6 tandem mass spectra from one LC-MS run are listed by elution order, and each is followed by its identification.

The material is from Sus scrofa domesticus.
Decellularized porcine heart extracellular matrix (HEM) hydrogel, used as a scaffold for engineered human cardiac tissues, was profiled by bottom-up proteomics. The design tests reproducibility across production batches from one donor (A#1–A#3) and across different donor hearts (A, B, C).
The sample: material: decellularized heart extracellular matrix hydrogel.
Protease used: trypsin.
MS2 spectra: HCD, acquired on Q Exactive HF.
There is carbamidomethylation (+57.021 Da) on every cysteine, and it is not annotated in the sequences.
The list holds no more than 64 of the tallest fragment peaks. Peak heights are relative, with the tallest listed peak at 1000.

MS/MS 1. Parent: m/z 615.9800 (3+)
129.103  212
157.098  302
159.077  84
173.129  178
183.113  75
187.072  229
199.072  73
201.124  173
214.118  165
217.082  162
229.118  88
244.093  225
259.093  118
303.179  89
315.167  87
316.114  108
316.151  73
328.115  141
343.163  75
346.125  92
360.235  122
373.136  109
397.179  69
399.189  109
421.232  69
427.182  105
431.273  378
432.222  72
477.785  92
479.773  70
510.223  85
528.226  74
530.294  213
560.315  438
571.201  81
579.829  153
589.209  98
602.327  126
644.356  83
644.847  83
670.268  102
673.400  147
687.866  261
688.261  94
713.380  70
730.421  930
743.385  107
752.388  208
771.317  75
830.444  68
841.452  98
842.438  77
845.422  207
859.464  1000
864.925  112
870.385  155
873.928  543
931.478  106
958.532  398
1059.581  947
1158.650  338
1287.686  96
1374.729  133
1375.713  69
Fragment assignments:
| m/z | ion |
|---|---|
| 129.103 | a(2) |
| 157.098 | b(2) |
| 159.077 | int GE-CO |
| 173.129 | int VT-CO |
| 183.113 | int VT-H2O |
| 187.072 | int GE |
| 199.072 | int ES-H2O |
| 201.124 | int VT |
| 214.118 | b(3) |
| 217.082 | int ES |
| 229.118 | int EV |
| 244.093 | int GGE |
| 259.093 | int EE |
| 315.167 | a(4) |
| 316.114 | int GEE |
| 316.151 | int SEV |
| 328.115 | int EES-H2O |
| 343.163 | b(4) |
| 346.125 | int EES |
| 360.235 | y(3) |
| 373.136 | int GGEE |
| 421.232 | y(8)-H2O²⁺ |
| 431.273 | y(4) |
| 479.773 | y(9)²⁺ |
| 530.294 | y(10)²⁺ |
| 560.315 | y(5) |
| 579.829 | y(11)²⁺ |
| 644.356 | y(12)²⁺ |
| 670.268 | b(7)-H2O |
| 673.400 | y(6) |
| 687.866 | y(13)²⁺ |
| 730.421 | y(7) |
| 743.385 | y(14)-H2O²⁺ |
| 752.388 | y(14)²⁺ |
| 841.452 | y(8)-H2O |
| 842.438 | y(8)-NH3 |
| 845.422 | y(16)²⁺ |
| 859.464 | y(8) |
| 864.925 | y(17)-H2O²⁺ |
| 870.385 | b(9)-H2O |
| 873.928 | y(17)²⁺ |
| 958.532 | y(9) |
| 1059.581 | y(10) |
| 1158.650 | y(11) |
| 1287.686 | y(12) |
| 1374.729 | y(13) |
Sequences that fit:
1. VGGEESEVTVEGLEAGRK	0.99

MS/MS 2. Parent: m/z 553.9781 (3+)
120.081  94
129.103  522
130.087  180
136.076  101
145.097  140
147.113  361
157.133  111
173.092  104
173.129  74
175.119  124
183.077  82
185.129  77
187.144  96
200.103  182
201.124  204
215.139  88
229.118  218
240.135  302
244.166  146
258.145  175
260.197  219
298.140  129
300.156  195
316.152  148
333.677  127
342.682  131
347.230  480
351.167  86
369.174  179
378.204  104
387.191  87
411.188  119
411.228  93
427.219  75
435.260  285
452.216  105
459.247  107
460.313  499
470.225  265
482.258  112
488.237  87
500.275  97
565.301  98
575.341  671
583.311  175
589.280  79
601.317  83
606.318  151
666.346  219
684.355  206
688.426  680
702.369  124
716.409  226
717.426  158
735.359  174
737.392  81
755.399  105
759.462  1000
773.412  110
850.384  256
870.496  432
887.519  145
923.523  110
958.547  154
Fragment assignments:
| m/z | ion |
|---|---|
| 129.103 | y(1)-H2O |
| 130.087 | y(1)-NH3 |
| 145.097 | int TA-CO |
| 147.113 | y(1) |
| 157.133 | int AL-CO |
| 173.092 | int TA |
| 173.129 | int LS-CO |
| 185.129 | int AL |
| 187.144 | int TL-CO |
| 200.103 | int AQ |
| 201.124 | int LS |
| 215.139 | int TL |
| 229.118 | int LD |
| 240.135 | b(2)-H2O |
| 258.145 | b(2) |
| 260.197 | y(2) |
| 298.140 | int DLS-H2O |
| 300.156 | int ALD |
| 316.152 | int DLS |
| 342.682 | b(6)-H2O²⁺ |
| 347.230 | y(3) |
| 369.174 | b(3)-H2O |
| 378.204 | b(7)-H2O²⁺ |
| 387.191 | b(3) |
| 435.260 | y(8)-H2O²⁺ |
| 460.313 | y(4) |
| 470.225 | b(4)-H2O |
| 488.237 | b(4) |
| 575.341 | y(5) |
| 583.311 | b(5)-H2O |
| 601.317 | b(5) |
| 684.355 | b(6)-H2O |
| 688.426 | y(6) |
| 702.369 | b(6) |
| 755.399 | b(7)-H2O |
| 759.462 | y(7) |
| 773.412 | b(7) |
| 870.496 | y(8)-NH3 |
| 887.519 | y(8) |
Sequences that fit:
1. EKETLTAQALDLSLK	0.99
Probably co-isolated: GSLDEFFHR (2+, m/z 554.27): y(1) 175.119, y(3) 459.247, y(4) 606.318, y(5) 735.359, y(6) 850.384

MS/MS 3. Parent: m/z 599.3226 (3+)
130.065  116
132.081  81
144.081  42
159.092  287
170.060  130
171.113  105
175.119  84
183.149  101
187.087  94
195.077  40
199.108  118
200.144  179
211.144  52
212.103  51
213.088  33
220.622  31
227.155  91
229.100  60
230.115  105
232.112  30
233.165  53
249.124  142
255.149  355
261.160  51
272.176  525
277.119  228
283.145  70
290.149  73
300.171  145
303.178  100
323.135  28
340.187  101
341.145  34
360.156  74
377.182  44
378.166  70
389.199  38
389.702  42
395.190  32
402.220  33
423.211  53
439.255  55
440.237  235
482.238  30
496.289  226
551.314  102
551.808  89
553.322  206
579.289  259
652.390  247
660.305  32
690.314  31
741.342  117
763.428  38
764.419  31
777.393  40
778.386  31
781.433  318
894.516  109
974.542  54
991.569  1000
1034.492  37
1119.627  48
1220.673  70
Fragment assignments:
| m/z | ion |
|---|---|
| 159.092 | W immonium |
| 175.119 | y(1) |
| 183.149 | int PL-CO |
| 211.144 | int PL |
| 212.103 | int TQ-H2O |
| 220.622 | y(3)²⁺ |
| 230.115 | int TQ |
| 233.165 | int LF-CO |
| 249.124 | int FE-CO |
| 261.160 | int LF |
| 272.176 | a(2) |
| 277.119 | int FE |
| 300.171 | b(2) |
| 303.178 | y(2) |
| 340.187 | int PLE |
| 360.156 | int FET-H2O |
| 378.166 | int FET |
| 423.211 | y(3)-NH3 |
| 439.255 | int PLEV |
| 440.237 | y(3) |
| 496.289 | y(8)²⁺ |
| 551.314 | y(9)-H2O²⁺ |
| 551.808 | y(9)-NH3²⁺ |
| 553.322 | y(4) |
| 652.390 | y(5) |
| 763.428 | y(6)-H2O |
| 781.433 | y(6) |
| 894.516 | y(7) |
| 974.542 | y(8)-NH3 |
| 991.569 | y(8) |
| 1119.627 | y(9) |
| 1220.673 | y(10) |
Sequences that fit:
1. WLFETQPLEVIHQR	0.99

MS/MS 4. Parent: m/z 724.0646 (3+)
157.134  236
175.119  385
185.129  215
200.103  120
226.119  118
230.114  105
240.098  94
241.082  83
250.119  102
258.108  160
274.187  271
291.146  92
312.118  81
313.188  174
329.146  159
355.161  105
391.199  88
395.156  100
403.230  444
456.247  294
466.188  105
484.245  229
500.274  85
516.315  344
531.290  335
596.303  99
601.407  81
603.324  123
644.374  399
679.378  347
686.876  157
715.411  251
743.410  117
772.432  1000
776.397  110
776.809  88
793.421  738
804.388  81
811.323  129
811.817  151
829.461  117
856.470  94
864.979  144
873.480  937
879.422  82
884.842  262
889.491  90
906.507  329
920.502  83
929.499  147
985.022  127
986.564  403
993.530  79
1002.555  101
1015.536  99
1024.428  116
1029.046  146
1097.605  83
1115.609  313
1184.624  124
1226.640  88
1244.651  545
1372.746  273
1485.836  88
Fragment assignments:
| m/z | ion |
|---|---|
| 157.134 | a(2) |
| 175.119 | y(1) |
| 185.129 | b(2) |
| 200.103 | int AQ |
| 230.114 | int TGA |
| 240.098 | int QE-H2O |
| 258.108 | int QE |
| 274.187 | y(2) |
| 313.188 | b(3) |
| 329.146 | int AQE |
| 403.230 | y(3) |
| 500.274 | int LKEE |
| 531.290 | y(4) |
| 596.303 | b(6)-H2O |
| 644.374 | y(5) |
| 686.876 | y(12)²⁺ |
| 715.411 | y(6) |
| 772.432 | y(7) |
| 829.461 | y(15)²⁺ |
| 856.470 | y(16)-NH3²⁺ |
| 864.979 | y(16)²⁺ |
| 873.480 | y(8) |
| 920.502 | y(17)-H2O²⁺ |
| 929.499 | y(17)²⁺ |
| 985.022 | y(18)-NH3²⁺ |
| 986.564 | y(9) |
| 993.530 | y(18)²⁺ |
| 1029.046 | y(19)²⁺ |
| 1097.605 | y(10)-H2O |
| 1115.609 | y(10) |
| 1184.624 | b(11) |
| 1226.640 | y(11)-H2O |
| 1244.651 | y(11) |
| 1372.746 | y(12) |
| 1485.836 | y(13) |
Sequences that fit:
1. IAQEATALKEELTGALQEVR	0.99

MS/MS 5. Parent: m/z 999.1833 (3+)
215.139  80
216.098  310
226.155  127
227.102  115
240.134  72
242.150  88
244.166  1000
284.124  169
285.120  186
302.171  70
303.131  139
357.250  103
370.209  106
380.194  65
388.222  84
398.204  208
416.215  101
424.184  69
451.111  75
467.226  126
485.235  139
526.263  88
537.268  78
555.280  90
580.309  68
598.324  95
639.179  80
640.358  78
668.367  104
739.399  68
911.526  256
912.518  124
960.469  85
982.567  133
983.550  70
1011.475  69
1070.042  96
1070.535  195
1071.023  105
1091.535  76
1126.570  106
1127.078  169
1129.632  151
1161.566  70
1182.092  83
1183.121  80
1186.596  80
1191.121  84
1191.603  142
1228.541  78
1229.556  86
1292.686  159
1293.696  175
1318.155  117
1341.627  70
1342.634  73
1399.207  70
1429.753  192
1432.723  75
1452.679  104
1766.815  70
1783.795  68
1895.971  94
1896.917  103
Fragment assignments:
| m/z | ion |
|---|---|
| 216.098 | int TGG |
| 226.155 | y(2)-H2O |
| 244.166 | y(2) |
| 284.124 | int PEG |
| 302.171 | b(3) |
| 303.131 | int TGGS |
| 357.250 | y(3) |
| 388.222 | a(5) |
| 398.204 | b(5)-H2O |
| 416.215 | b(5) |
| 485.235 | b(6)-H2O |
| 555.280 | int PEGLSA |
| 598.324 | b(7)-H2O |
| 911.526 | y(9) |
| 982.567 | y(10) |
| 1070.042 | y(19)²⁺ |
| 1070.535 | y(19)²⁺+i |
| 1091.535 | b(20)²⁺ |
| 1126.570 | y(20)²⁺ |
| 1127.078 | y(20)²⁺+i |
| 1129.632 | y(11) |
| 1182.092 | y(21)-NH3²⁺ |
| 1292.686 | y(12) |
| 1293.696 | y(12)+i |
| 1429.753 | y(13) |
| 1895.971 | y(17) |
Sequences that fit:
1. TVTGGSIQIENGYFVHYFAPEGLSAIPK	0.90

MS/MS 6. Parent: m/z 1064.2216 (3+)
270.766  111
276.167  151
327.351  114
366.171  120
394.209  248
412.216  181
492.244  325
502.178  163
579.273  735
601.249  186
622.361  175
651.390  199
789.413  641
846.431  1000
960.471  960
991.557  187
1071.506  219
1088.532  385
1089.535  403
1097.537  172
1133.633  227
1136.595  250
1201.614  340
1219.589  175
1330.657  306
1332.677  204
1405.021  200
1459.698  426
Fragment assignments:
| m/z | ion |
|---|---|
| 276.167 | y(2) |
| 394.209 | b(4)-H2O |
| 412.216 | b(4) |
| 492.244 | y(4) |
| 579.273 | y(5) |
| 622.361 | b(6) |
| 789.413 | y(7) |
| 846.431 | y(8) |
| 960.471 | y(9) |
| 991.557 | b(10) |
| 1071.506 | y(10)-NH3 |
| 1088.532 | y(10) |
| 1089.535 | y(10)+i |
| 1133.633 | b(12) |
| 1201.614 | y(11) |
| 1219.589 | y(24)-H2O²⁺ |
| 1330.657 | y(12) |
| 1332.677 | y(26)-H2O²⁺ |
| 1459.698 | y(13) |
Sequences that fit:
1. QSPVPILQGAAALADDLAEELQNGPLSSETR	0.90